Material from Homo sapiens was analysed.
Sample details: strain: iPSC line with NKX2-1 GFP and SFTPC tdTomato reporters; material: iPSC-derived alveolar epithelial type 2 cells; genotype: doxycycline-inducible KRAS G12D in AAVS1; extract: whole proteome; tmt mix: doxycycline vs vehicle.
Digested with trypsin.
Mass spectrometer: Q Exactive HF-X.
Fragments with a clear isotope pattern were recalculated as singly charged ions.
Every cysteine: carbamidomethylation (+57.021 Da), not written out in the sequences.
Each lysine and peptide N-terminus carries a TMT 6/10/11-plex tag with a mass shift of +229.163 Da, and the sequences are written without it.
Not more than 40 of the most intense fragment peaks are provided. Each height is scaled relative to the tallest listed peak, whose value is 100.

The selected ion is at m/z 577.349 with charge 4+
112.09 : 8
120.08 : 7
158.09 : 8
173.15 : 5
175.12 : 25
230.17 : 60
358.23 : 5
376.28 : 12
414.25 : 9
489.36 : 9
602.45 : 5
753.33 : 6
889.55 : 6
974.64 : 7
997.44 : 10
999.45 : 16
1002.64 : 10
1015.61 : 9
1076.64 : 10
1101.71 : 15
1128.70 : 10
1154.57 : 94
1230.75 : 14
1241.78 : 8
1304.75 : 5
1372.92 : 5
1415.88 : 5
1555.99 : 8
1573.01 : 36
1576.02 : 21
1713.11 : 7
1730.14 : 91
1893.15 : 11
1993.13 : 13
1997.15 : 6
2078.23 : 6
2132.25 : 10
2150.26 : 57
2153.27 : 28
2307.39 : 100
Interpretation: STGKGIVEFASKPAAR, 90%
Modifications: only the fixed ones
Molecular formula: C95[13C]12H179N24[15N]3O28
Backbone bonds with an ion: 6 of 15
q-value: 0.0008
Measured neutral mass: 2305.367 Da
Order not fixed by the main ion series: S1-G5, F9-K12, P13-A15
Labelled peaks: 112.09 Imm-R-NH3, 120.08 Imm-F, 158.09 y1-NH3, 175.12 y1, 230.17 intact tag, 414.25 y4, 889.55 b5, 974.64 a6, 1002.64 b6, 1076.64 y8, 1101.71 b7, 1230.75 b8, 1304.75 y10, 1893.15 b12